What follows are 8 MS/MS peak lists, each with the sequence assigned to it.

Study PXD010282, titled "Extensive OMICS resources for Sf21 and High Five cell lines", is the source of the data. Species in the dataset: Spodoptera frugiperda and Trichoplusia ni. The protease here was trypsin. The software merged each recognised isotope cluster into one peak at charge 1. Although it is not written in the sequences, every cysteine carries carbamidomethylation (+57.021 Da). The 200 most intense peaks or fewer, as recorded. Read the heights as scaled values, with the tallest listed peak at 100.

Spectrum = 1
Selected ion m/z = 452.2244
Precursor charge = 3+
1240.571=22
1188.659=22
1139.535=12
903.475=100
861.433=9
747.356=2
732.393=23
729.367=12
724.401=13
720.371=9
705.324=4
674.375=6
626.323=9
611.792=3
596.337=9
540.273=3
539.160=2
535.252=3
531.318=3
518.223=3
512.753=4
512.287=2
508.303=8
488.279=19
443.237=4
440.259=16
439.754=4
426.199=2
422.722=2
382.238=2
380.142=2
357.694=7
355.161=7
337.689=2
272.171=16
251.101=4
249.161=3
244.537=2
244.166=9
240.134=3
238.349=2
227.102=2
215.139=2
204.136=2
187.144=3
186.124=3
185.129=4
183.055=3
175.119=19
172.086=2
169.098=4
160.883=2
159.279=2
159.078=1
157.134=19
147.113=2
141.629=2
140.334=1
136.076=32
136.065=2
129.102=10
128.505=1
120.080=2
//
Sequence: ITDYEHSHVPR selected as M+1
Estimated confidence: confident, 99%
Calculated mass: 1352.6473 Da; Share of listed intensity explained: 31%; Order not shown by the fragments: H6-S7
Peak identities:
m/z 136.08: immonium Y
m/z 732.39: y6
m/z 1240.57: y10
m/z 175.12: y1
m/z 272.17: y2
m/z 1139.54: y9
m/z 861.43: y7
m/z 508.30: y4
m/z 357.69: y6-18(2+)
m/z 512.75: y8(2+)
m/z 186.12: y3(2+)
m/z 187.14: a2
m/z 215.14: b2

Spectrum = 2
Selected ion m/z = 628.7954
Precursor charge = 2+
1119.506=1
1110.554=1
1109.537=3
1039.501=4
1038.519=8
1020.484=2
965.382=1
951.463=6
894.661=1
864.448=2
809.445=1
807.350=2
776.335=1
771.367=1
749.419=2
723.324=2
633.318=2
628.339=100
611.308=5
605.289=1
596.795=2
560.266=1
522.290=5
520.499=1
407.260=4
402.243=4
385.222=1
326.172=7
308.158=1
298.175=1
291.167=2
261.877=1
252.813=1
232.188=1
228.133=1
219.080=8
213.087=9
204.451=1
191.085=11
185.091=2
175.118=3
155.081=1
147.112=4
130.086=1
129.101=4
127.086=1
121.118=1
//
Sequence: M[+15.9949]ASSDVQN[+0.9840]FIK
Estimated confidence: confident, 99%
Calculated mass: 1255.5755 Da; Mass error: +0.6 ppm; Share of listed intensity explained: 29%; Order not shown by the fragments: V6-Q7, F9-I10
Peak identities:
m/z 191.09: a2
m/z 1038.52: y9
m/z 219.08: b2
m/z 951.46: y8
m/z 522.29: y4
m/z 407.26: y3
m/z 147.11: y1
m/z 129.10: y1-18
m/z 1109.54: y10
m/z 1020.48: y9-18
m/z 633.32: y5-17
m/z 749.42: y6
m/z 864.45: y7
m/z 596.80: precursor-64(2+)
m/z 228.13: int. VQ
m/z 155.08: b2-64
m/z 130.09: y1-17

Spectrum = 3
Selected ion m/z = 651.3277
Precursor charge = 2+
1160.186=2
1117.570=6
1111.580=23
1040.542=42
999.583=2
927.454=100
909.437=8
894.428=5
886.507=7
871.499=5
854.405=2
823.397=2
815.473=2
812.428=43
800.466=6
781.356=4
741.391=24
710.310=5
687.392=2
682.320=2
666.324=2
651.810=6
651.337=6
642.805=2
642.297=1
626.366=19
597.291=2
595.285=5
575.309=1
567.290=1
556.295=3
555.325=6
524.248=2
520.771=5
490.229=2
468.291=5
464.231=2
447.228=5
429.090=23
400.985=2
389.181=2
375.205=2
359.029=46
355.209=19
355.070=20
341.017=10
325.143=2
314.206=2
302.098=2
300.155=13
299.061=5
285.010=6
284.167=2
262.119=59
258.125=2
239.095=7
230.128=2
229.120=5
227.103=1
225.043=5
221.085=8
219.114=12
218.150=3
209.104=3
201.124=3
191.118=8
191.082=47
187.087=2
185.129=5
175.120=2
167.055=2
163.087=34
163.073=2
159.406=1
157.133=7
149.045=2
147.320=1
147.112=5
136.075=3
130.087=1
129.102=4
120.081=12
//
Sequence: [+43.0058]-FALDADASLHAK
Estimated confidence: fairly confident, 85%
Calculated mass: 1300.6412 Da; Mass error: -0.2 ppm; Share of listed intensity explained: 65%; Order not shown by the fragments: none
Peak identities:
m/z 927.45: y9
m/z 262.12: b2
m/z 191.08: b1
m/z 812.43: y8
m/z 1040.54: y10
m/z 163.09: a1
m/z 741.39: y7
m/z 1111.58: y11
m/z 355.21: y3
m/z 626.37: y6
m/z 300.16: int. ALD
m/z 120.08: immonium F
m/z 909.44: y9-18
m/z 157.13: int. AL-28
m/z 555.33: y5
m/z 468.29: y4
m/z 185.13: int. AL
m/z 147.11: y1
m/z 229.12: int. LD
m/z 520.77: y10(2+)
m/z 129.10: y1-18
m/z 201.12: y2-17
m/z 556.30: y11(2+)
m/z 218.15: y2
m/z 209.10: int. HA
m/z 375.21: b3
m/z 464.23: y9(2+)
m/z 490.23: b4
m/z 302.10: int. DAD
m/z 130.09: y1-17

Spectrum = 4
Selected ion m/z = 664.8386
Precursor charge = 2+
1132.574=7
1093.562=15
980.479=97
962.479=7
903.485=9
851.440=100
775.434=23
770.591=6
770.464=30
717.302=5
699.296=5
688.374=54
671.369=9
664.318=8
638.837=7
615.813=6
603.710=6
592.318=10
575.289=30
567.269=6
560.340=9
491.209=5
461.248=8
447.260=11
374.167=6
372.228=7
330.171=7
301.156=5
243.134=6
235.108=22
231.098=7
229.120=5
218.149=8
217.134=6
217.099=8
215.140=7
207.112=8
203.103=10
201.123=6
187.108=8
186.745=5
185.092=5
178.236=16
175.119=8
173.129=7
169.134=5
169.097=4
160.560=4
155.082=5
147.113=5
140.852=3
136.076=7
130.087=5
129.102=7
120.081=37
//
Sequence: FSIEYLNGQTR selected as M+1
Estimated confidence: confident, 99%
Calculated mass: 1326.6568 Da; Share of listed intensity explained: 58%; Order not shown by the fragments: F1-S2, G8-T10
Peak identities:
m/z 851.44: y7
m/z 980.48: y8
m/z 688.37: y6
m/z 120.08: immonium F
m/z 575.29: y5
m/z 235.11: b2
m/z 1093.56: y9
m/z 217.10: b2-18
m/z 175.12: y1
m/z 461.25: y4
m/z 207.11: a2
m/z 136.08: immonium Y
m/z 215.14: int. IE-28
m/z 173.13: int. SI-28
m/z 243.13: int. IE
m/z 201.12: int. SI

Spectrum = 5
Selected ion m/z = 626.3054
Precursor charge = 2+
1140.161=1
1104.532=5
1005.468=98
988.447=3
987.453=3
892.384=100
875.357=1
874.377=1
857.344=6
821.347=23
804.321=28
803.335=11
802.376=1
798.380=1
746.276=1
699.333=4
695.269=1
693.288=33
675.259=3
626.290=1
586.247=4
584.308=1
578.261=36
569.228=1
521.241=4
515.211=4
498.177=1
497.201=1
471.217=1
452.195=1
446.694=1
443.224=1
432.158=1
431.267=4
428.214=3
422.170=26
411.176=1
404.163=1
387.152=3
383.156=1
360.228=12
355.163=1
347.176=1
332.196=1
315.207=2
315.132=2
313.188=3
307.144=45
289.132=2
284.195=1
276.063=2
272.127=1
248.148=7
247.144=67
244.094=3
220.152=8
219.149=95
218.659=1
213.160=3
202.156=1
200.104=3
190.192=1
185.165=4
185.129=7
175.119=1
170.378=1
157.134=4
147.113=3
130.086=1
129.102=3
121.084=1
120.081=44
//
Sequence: FVIAQN[+0.9840]GVDCK
Estimated confidence: confident, 99%
Calculated mass: 1250.5965 Da; Mass error: -0.2 ppm; Share of listed intensity explained: 94%; Order not shown by the fragments: none
Peak identities:
m/z 892.38: y8
m/z 1005.47: y9
m/z 219.15: a2
m/z 247.14: b2
m/z 307.14: y2
m/z 120.08: immonium F
m/z 578.26: y5
m/z 693.29: y6
m/z 804.32: y7-17
m/z 422.17: y3
m/z 821.35: y7
m/z 360.23: b3
m/z 803.34: y7-18
m/z 220.15: a2 isotope
m/z 185.13: int. IA
m/z 248.15: b2 isotope
m/z 1104.53: y10
m/z 521.24: y4
m/z 157.13: int. IA-28
m/z 185.17: int. VI-28
m/z 431.27: b4
m/z 988.45: y9-17
m/z 213.16: int. VI
m/z 987.45: y9-18
m/z 129.10: y1-18
m/z 428.21: int. IAQN[+0.9840]
m/z 147.11: y1
m/z 244.09: int. QN[+0.9840]
m/z 200.10: int. AQ
m/z 313.19: int. IAQ
m/z 387.15: int. N[+0.9840]GVD
m/z 289.13: y2-18
m/z 315.13: int. AQN[+0.9840]
m/z 276.06: int. DC
m/z 404.16: y3-18
m/z 272.13: int. N[+0.9840]GV
m/z 875.36: y8-17
m/z 874.38: y8-18
m/z 121.08: immonium F isotope
m/z 411.18: y7(2+)
m/z 432.16: int. GVDC
m/z 284.20: int. VIA
m/z 446.69: y8(2+)
m/z 130.09: y1-17

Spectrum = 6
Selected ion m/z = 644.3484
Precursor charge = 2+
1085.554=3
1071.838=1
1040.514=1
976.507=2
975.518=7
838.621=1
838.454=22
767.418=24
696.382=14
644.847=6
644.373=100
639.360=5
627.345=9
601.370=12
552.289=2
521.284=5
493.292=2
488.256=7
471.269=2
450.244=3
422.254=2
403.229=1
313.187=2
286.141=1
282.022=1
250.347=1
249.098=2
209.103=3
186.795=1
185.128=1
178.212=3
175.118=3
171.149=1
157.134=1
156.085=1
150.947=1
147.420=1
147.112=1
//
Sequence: ALQHAAGPAPAQR
Estimated confidence: confident, 99%
Calculated mass: 1286.6844 Da; Mass error: -1.6 ppm; Share of listed intensity explained: 41%; Order not shown by the fragments: A1-L2, P8-A9, P10-Q12
Peak identities:
m/z 767.42: y8
m/z 838.45: y9
m/z 696.38: y7
m/z 975.52: y10
m/z 488.26: y10(2+)
m/z 639.36: y6
m/z 521.28: b5
m/z 175.12: y1
m/z 209.10: int. HA
m/z 450.24: b4
m/z 422.25: a4
m/z 471.27: y4
m/z 313.19: b3
m/z 552.29: y11(2+)
m/z 493.29: a5
m/z 157.13: a2
m/z 185.13: b2

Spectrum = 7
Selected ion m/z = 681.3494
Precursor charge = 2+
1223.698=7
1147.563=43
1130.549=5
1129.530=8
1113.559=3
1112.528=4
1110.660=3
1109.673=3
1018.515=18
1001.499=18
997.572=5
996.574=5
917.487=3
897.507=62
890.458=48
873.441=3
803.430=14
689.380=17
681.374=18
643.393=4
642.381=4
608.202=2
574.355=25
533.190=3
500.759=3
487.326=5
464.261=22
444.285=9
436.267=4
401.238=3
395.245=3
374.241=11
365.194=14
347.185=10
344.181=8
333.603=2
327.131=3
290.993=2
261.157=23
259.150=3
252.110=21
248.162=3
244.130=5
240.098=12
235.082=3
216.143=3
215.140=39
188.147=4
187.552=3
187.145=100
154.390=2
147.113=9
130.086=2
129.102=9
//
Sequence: TLEQSNN[+0.9840]SLLNK
Estimated confidence: confident, 98%
Calculated mass: 1360.6834 Da; Mass error: +0.6 ppm; Share of listed intensity explained: 62%; Order not shown by the fragments: T1-L2
Peak identities:
m/z 187.15: a2
m/z 890.46: y8
m/z 1147.56: y10
m/z 215.14: b2
m/z 574.36: y5
m/z 261.16: y2
m/z 1018.52: y9
m/z 1001.50: y9-17
m/z 689.38: y6
m/z 803.43: y7
m/z 374.24: y3
m/z 147.11: y1
m/z 129.10: y1-18
m/z 344.18: b3
m/z 244.13: y2-17
m/z 487.33: y4
m/z 1130.55: y10-17
m/z 188.15: a2 isotope
m/z 873.44: y8-17
m/z 500.76: y9-18(2+)
m/z 216.14: b2 isotope
m/z 130.09: y1-17

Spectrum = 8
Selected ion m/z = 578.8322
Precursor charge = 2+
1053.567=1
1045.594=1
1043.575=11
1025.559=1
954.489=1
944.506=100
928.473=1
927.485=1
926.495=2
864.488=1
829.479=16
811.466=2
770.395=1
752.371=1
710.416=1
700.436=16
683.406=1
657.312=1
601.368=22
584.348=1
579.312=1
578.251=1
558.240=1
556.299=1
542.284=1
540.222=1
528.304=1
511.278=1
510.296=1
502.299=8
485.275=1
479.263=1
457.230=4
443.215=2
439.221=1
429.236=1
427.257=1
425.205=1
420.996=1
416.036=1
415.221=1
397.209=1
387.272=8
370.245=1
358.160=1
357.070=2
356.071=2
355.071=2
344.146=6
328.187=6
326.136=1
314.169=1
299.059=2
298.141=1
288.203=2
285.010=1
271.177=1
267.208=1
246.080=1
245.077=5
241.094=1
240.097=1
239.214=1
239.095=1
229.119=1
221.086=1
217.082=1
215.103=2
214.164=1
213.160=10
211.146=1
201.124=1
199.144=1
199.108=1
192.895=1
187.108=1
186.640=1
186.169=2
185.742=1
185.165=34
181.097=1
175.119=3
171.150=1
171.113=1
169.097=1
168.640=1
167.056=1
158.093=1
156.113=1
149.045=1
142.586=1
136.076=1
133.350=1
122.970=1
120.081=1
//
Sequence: LVDEVVDVLR
Estimated confidence: confident, 99%
Calculated mass: 1155.6499 Da; Mass error: -0.1 ppm; Share of listed intensity explained: 93%; Order not shown by the fragments: none
Peak identities:
m/z 944.51: y8
m/z 185.17: a2
m/z 601.37: y5
m/z 700.44: y6
m/z 829.48: y7
m/z 1043.58: y9
m/z 213.16: b2
m/z 387.27: y3
m/z 502.30: y4
m/z 328.19: b3
m/z 344.15: int. VDE
m/z 245.08: int. DE
m/z 457.23: b4
m/z 175.12: y1
m/z 186.17: a2 isotope
m/z 811.47: y7-18
m/z 443.22: int. VDEV
m/z 926.50: y8-18
m/z 215.10: int. VD
m/z 288.20: y2
m/z 927.49: y8-17
m/z 217.08: int. DE-28
m/z 429.24: a4
m/z 556.30: b5
m/z 271.18: y2-17
m/z 314.17: int. VVD
m/z 528.30: a5
m/z 214.16: b2 isotope
m/z 187.11: int. VD-28
m/z 485.28: y4-17
m/z 1025.56: y9-18
m/z 439.22: b4-18
m/z 427.26: int. VDVL
m/z 370.25: y3-17
m/z 326.14: int. VDE-18
m/z 158.09: y1-17
m/z 246.08: int. DE isotope
m/z 770.40: b7
m/z 229.12: int. EV
m/z 201.12: int. EV-28
m/z 199.14: int. VV
m/z 683.41: y6-17
m/z 171.15: int. VV-28